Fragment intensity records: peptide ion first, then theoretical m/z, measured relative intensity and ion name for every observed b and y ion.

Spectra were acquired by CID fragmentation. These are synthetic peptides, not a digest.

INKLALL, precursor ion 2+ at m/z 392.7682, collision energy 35
	132.102 | 58 y1
	228.134 | 31 b2
	245.186 | 26 y2
	270.679 | 4 b5^2
	279.205 | 9 y5^2
	316.223 | 8 y3
	327.221 | 39 b6^2
	336.226 | 79 y6^2
	356.229 | 9 b3
	429.307 | 8 y4
	469.313 | 5 b4
	540.350 | 32 b5
	557.402 | 65 y5
	653.434 | 100 b6
	671.445 | 73 y6

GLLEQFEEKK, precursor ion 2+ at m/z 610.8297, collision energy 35
	275.208 | 17 y2
	284.197 | 9 b3
	404.250 | 12 y3
	413.239 | 6 b4
	469.235 | 9 y7^2
	525.777 | 100 y8^2
	533.293 | 12 y4
	541.298 | 4 b5
	582.319 | 20 y9^2
	680.361 | 29 y5
	688.366 | 5 b6
	808.420 | 39 y6
	817.409 | 9 b7
	937.463 | 54 y7
	946.452 | 18 b8
	1050.547 | 21 y8
	1074.547 | 5 b9

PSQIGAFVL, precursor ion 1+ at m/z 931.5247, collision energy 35
	313.151 | 8 b3
	426.235 | 15 b4
	483.256 | 2 b5
	554.293 | 19 b6
	619.381 | 10 y6
	701.362 | 47 b7
	747.440 | 3 y7
	800.430 | 100 b8